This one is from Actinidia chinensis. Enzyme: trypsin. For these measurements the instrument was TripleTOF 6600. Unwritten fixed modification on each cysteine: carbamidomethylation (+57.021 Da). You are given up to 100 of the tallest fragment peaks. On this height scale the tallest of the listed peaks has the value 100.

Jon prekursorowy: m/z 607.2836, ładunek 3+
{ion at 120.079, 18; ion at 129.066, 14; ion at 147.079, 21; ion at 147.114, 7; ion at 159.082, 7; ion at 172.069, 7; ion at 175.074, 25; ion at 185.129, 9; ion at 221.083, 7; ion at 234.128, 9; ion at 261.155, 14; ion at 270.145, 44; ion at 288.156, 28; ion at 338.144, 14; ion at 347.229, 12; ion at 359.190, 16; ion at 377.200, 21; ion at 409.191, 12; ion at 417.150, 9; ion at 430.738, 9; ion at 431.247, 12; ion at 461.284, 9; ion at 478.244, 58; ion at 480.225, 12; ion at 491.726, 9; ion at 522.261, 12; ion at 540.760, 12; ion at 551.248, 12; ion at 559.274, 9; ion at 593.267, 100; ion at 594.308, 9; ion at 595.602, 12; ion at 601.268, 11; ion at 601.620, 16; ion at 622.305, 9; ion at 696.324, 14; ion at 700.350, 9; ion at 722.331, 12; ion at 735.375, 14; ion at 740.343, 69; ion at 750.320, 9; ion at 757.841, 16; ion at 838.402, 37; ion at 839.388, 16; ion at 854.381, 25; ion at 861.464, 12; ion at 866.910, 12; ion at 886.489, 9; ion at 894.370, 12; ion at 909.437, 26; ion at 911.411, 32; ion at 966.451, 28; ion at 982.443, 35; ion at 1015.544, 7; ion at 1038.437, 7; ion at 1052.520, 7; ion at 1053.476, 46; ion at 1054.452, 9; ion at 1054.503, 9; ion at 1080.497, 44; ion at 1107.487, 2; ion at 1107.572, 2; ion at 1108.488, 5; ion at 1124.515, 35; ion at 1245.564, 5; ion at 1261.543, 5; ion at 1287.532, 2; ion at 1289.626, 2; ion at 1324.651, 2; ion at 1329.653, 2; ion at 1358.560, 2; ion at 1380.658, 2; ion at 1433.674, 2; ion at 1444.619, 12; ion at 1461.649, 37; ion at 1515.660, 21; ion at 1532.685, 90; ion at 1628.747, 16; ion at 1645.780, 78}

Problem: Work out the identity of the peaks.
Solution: 377.20 is y3+ +AMR | 478.24 is y4+ +T | 593.27 is y5+ +D | 740.34 is y6+ +F | 854.38 is y7+ +N | 911.41 is y8+ +G | 982.44 is y9+ +A | 491.73 is y9++ | 1053.48 is y10+ +A | 1124.52 is y11+ +A | 1461.65 is y14+ +AEH | 1532.69 is y15+ +A | 1645.78 is y16+ +L | 866.91 is y17++ +S | 175.07 is b2+ +SS | 288.16 is b3+ +L | 359.19 is b4+ +A | 559.27 is b6+ +AE | 696.32 is b7+ +H | 838.40 is b9+ +AA | 909.44 is b10+ +A | 966.45 is b11+ +G | 1080.50 is b12+ +N | 540.76 is b12++ | 722.33 is b15++ +FDT | 757.84 is b16++ +A | 894.37 is y8-NH3+ | 1107.49 is y11-NH3+ | 1444.62 is y14-NH3+ | 1515.66 is y15-NH3+ | 1628.75 is y16-NH3+ | 270.15 is b3-H2O+ | 147.08 is a2+ | 601.62 is prec-NH3+++ | 129.07 is AG internal | 185.13 is LA internal | 338.14 is AEH internal | 120.08 is F immonium

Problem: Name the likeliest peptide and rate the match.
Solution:
#1 SSLAAEHAAAGNFDTAMR | 99%

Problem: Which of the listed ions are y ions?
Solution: y3, y4, y5, y6, y7, y8, y9, y10, y11, y14, y15, y16 and y17.